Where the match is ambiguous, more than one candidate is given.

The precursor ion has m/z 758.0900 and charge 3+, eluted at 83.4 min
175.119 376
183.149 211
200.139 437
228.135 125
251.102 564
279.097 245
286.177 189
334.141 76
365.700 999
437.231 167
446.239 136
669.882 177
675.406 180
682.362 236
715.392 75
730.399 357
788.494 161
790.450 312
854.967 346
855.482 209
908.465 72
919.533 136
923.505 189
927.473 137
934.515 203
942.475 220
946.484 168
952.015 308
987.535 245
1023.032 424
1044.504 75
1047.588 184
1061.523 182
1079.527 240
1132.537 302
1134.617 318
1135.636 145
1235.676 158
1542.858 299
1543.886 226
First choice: KVAAGHELQPLAIVDQRPSSR (99%)
Molecular formula: C98H166N32O30 | Error: +1.5 ppm | Bond coverage: 10 of 20 | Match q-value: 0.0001 | Taxon: Mus musculus
Peak annotations:
ion	m/z
y6^2	365.700
y1	175.119
y6	730.399
y15^2	854.967
y14^2	790.450
y17^2	952.015
b15	1542.858
y18^2	987.535
b9	934.515
y16^2	923.505
y12^2	669.882
y8-NH3	927.473
y4	446.239
y20^3	715.392

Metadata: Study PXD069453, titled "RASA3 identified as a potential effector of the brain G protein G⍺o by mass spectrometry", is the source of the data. The material is from Mus musculus. Experimental condition: material: whole brain lysate immunoprecipitate; treatment: anti-Gαo IP, GTPγS; dose: 100 µM nucleotide; extract: gel plug in-gel tryptic digest. Enzyme used for proteolysis: trypsin. Instrument used: Q Exactive Plus. Fragmentation used: HCD.